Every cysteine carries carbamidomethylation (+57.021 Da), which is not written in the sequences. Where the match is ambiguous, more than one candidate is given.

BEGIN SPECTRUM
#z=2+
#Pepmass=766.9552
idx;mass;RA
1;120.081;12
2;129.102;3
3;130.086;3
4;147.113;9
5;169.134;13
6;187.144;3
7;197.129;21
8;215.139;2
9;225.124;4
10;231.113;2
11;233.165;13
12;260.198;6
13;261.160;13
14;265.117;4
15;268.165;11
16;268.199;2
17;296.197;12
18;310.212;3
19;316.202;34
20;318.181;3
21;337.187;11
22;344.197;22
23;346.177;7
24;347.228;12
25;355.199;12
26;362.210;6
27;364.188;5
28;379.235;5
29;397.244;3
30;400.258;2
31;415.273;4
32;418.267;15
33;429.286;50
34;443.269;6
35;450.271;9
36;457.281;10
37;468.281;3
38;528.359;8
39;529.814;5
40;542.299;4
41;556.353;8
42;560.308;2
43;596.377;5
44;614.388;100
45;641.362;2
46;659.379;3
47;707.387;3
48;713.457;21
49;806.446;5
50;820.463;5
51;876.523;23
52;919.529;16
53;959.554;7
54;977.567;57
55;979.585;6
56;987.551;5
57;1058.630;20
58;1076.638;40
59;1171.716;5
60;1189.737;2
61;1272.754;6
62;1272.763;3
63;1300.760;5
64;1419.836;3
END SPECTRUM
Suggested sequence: unidentified
Precursor neutral mass: 1531.896 Da

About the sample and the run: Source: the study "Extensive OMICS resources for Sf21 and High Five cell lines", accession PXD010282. The study's record names Spodoptera frugiperda and Trichoplusia ni. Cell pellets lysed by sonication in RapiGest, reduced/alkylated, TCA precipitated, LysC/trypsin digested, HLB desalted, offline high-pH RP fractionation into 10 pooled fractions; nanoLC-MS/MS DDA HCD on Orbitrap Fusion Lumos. Conditions of this sample: strain: High Five; material: cells; extract: tryptic peptides, high pH reversed-phase prefractionated; method: MaxQuant Andromeda peak list, HCD FTMS. The peptides result from digestion with trypsin. The peak lists were processed by MaxQuant, which moves fragments of known charge to their 1+ m/z.